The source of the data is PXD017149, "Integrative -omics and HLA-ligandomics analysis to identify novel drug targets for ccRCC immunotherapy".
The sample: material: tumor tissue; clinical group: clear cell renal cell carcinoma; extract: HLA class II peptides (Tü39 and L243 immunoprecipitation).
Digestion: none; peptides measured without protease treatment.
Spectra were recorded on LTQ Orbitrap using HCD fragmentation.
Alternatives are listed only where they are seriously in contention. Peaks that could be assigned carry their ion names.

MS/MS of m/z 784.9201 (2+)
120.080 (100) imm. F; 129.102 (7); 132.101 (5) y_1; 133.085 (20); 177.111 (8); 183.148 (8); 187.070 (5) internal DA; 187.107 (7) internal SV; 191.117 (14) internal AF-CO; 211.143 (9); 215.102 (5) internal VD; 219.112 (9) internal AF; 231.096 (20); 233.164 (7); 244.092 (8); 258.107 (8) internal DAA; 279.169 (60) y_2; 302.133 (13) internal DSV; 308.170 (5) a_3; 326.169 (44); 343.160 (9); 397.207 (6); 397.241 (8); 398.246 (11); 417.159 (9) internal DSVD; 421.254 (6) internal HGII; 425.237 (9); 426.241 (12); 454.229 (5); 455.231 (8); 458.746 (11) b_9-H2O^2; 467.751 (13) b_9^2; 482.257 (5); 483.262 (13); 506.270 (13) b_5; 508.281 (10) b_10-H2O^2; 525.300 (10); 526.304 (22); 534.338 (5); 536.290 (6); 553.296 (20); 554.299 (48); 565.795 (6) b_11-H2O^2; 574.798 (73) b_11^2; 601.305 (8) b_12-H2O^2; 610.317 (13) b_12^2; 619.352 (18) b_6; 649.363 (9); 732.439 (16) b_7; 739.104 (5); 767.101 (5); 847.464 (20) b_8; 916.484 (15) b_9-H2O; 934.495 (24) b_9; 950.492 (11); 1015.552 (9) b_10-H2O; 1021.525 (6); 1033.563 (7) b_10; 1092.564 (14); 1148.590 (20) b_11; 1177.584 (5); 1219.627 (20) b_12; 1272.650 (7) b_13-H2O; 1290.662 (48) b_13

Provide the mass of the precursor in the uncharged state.
Taking the proton mass 1.00728 off the m/z and then multiplying by 2 gives 1567.826 Da.

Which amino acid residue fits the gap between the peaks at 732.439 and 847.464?
The spacing comes out at 115.025. That corresponds to aspartate (D), residue mass 115.027.

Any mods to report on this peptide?
None to report.

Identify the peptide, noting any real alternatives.
TPHGIILDSVDAAFI
Posterior probability: 0.99
Alternatives: none